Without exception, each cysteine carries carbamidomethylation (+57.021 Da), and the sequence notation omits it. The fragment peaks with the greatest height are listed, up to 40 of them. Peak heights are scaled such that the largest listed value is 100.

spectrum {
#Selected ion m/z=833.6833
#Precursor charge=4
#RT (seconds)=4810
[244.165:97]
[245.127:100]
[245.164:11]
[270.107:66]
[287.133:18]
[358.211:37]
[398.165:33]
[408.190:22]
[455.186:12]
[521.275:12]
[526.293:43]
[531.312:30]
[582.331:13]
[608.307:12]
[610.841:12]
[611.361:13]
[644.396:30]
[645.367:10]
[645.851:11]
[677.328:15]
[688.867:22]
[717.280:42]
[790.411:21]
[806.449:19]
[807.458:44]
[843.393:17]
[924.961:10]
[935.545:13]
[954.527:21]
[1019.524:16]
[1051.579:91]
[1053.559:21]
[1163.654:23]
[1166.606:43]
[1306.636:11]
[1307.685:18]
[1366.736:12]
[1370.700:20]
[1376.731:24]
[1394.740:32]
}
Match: AVPFLPRPINLDGSSPGDQGFDPFYLSSIPK - fairly high, 90%
Formula: C155H231N37O45; Share of listed intensity explained: 56%; Bond coverage: 8 of 30; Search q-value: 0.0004; Organism: Phaeodactylum tricornutum; Stretches of unproven order: A1-Q19, G20-F21, S27-I29, P30-K31
Assigned peaks: 244.17: y(2) | 270.11: internal-PGD | 358.21: internal-PFL | 398.17: internal-PGDQ | 408.19: internal-PFY | 455.19: internal-PGDQG | 521.28: internal-PFYL | 526.29: y(9)++ | 531.31: y(5) | 608.31: internal-PFYLS | 611.36: internal-PFLPR | 644.40: y(6) | 807.46: y(7) | 954.53: y(8) | 1051.58: y(9) | 1166.61: y(10) | 1370.70: y(12)

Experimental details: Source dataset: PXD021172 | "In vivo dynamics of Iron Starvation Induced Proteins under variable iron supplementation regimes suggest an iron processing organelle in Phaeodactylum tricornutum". The sample comes from Phaeodactylum tricornutum. Sample details: material: cells. The peptides result from digestion with trypsin. Acquired on Q Exactive Plus.